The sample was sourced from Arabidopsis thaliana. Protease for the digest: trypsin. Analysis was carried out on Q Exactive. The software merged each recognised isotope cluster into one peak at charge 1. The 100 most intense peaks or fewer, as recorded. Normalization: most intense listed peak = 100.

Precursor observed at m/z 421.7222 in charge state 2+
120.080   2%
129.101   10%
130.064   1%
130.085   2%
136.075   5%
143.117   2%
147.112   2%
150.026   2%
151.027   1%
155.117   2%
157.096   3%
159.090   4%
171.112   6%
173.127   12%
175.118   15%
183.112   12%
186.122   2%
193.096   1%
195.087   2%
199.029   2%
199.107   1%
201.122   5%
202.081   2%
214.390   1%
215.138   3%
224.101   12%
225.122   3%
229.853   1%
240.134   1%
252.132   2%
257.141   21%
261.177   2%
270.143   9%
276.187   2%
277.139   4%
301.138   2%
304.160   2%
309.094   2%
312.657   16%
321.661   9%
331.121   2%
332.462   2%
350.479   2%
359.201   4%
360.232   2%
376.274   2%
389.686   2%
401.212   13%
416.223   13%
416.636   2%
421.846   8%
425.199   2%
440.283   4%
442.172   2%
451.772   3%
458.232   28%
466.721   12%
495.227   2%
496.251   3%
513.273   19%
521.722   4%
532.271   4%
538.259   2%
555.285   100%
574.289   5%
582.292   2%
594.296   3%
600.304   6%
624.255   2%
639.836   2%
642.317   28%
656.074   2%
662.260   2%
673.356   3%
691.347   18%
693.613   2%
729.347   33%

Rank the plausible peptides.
{"LSSPGPER": 0.99}

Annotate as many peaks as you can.
173.127 a2, 175.118 y1, 183.112 b2-H2O, 201.122 b2, 252.132 int PGP, 270.143 b3-H2O, 304.160 y2, 312.657 y6-H2O++, 321.661 y6++, 401.212 y3, 458.232 y4, 538.259 y5-NH3, 555.285 y5, 642.317 y6, 729.347 y7

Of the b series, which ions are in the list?
b2.

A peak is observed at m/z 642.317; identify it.
The ion y6 accounts for m/z 642.317: the last 6 residues (SPGPER), charge 1+.

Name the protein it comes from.
BEACH domain-containing protein C2 (BCHC2, F4IG73), residues 109 to 116; number of other genes with the same peptide: 3.